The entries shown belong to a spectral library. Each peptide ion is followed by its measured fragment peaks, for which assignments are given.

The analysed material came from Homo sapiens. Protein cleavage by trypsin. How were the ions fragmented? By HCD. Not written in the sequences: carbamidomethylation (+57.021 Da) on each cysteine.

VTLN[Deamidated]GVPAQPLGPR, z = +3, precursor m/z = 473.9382
101.072 33 immonium Q
120.081 17
128.107 8
129.102 9
136.076 9
141.103 13 int(PA-CO)
143.118 6
147.113 6
169.097 21 int(PA)
173.129 16 a2
175.119 14 y1
183.150 9
186.124 14
187.144 6
201.124 17 b2
221.129 22
249.124 6
255.145 8 y2-NH3
272.125 6 int(N[Deamidated]GV)
272.172 9 y2
286.141 7 int(LN[Deamidated]G)
297.156 19 int(PAQ)
312.166 10 y3-NH3
329.193 18 y3
343.209 7
357.213 6
442.279 14 y4
445.276 13
456.297 10
468.246 10 b5-H2O
486.257 8 b5
522.305 7 y5-NH3
539.331 100 y5
567.317 10 b6-H2O
585.332 17 b6
650.367 7 y6-NH3
667.393 6 y6
698.421 15
738.431 6 y7
835.479 18 y8
ID confidence: very high, 99%

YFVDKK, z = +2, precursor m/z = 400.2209
118.716 2
119.049 4
120.081 20 immonium F
129.102 29 y1-H2O
130.086 3 y1-NH3
131.952 2
136.076 100 immonium Y
147.113 13 y1
175.118 2
199.073 2
201.720 2
219.149 3
223.393 3
226.119 4
244.129 14 int(DK)
257.197 6 y2-H2O
275.207 39 y2
283.143 62 a2
311.139 19 b2
329.402 3
353.304 3
368.225 4
381.560 3
390.234 17 y3
405.207 3
471.291 4 y4-H2O
486.264 12
489.302 56 y4
618.357 6 y5-H2O
636.371 37 y5
782.940 3
ID confidence: very high, 99%

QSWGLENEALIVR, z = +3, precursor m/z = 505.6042
130.050 3
142.098 5
157.134 5
158.092 6 y1-NH3
159.091 13 immonium W
171.113 3 int(GL)
175.119 37 y1
181.061 3
185.165 3
198.088 7 b2-H2O
199.071 3 b2-NH3
199.181 9 int(LI-CO)
216.098 6 b2
226.082 24 int(EN-H2O)
227.176 7 int(LI)
244.091 13 int(EN)
257.161 13 y2-NH3
274.119 3 int(SW)
274.187 36 y2
298.212 3 int(ALI)
310.103 6
338.099 7
373.134 3 int(ENE)
387.271 66 y3
418.993 5
424.166 3
441.188 9 b4-H2O
442.172 13 b4-NH3
459.198 10 b4
500.355 100 y4
544.291 4 a5
554.272 11 b5-H2O
555.264 7
571.393 69 y5
572.284 7 b5
684.314 5
700.437 6 y6
798.354 4
814.476 7 y7
815.492 3
ID confidence: very high, 99%